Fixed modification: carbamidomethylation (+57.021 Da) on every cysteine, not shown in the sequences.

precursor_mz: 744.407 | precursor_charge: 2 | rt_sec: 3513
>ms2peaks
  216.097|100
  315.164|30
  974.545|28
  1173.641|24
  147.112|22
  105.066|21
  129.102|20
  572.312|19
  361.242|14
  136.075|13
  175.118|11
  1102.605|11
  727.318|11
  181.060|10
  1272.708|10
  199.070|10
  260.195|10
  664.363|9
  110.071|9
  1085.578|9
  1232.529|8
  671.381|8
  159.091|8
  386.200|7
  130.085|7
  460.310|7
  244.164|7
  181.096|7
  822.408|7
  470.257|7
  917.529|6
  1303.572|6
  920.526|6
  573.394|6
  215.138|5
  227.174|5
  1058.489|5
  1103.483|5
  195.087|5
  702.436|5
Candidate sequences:
- SQVAQGSQELVTLK (0.99)
Modifications: none; Formula: C63H110N18O23; From protein: CAP-Gly domain containing linker protein 1 (CLIP1, A0A671VVG4); Position in protein: 755-768; Residues whose order the peaks leave open: S1-Q2, S7-Q8
Assignments: 129.10 is y1-H2O; 130.09 is y1-NH3; 147.11 is y1; 199.07 is b2-NH3; 215.14 is internal-TL; 216.10 is b2; 260.20 is y2; 315.16 is b3; 361.24 is y3; 386.20 is b4; 460.31 is y4; 470.26 is internal-QELV; 573.39 is y5; 702.44 is y6; 917.53 is y8; 974.55 is y9; 1085.58 is y10-NH3; 1102.61 is y10; 1173.64 is y11; 1272.71 is y12

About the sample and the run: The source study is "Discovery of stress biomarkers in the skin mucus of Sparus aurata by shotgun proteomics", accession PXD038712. Sample source (organism): Sparus aurata. Sample details: material: skin mucus; treatment: hypoxia. Peptides were generated by digestion with trypsin. Recorded on Q Exactive.